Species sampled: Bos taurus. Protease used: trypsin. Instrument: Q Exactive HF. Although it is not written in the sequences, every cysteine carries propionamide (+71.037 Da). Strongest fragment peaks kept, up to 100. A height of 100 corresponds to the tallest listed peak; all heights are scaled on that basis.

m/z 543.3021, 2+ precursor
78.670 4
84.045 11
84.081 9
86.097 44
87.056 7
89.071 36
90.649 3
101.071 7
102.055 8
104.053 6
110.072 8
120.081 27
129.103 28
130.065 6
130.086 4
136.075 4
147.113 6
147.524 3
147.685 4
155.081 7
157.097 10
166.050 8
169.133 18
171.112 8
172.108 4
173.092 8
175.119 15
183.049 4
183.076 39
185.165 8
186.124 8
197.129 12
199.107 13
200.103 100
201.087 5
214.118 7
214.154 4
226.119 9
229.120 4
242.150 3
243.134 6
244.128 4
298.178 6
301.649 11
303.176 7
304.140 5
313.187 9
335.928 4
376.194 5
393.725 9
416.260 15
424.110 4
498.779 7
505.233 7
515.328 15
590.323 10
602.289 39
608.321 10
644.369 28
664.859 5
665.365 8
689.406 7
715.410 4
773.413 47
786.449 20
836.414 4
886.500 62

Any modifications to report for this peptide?
None to report.

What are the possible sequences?
1. AQIEEVLQR	99%

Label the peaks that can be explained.
175.119 = y1, 303.176 = y2, 416.260 = y3, 515.328 = y4, 644.369 = y5, 773.413 = y6, 886.500 = y7, 200.103 = b2, 313.187 = b3, 498.779 = y8-18^2, 183.076 = b2-17, 172.108 = a2, 214.154 = internal-QI-28, 229.120 = internal-EV, 242.150 = internal-QI, 243.134 = internal-IE, 84.045 = immonium E-18, 86.097 = immonium L/I, 101.071 = immonium Q, 102.055 = immonium E

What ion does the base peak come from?
That's b2 at m/z 200.103, in other words the first 2 residues (AQ), charge 1+.

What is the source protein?
Utrophin (UTRN, A0AAA9TJR2), residues 1813 to 1821.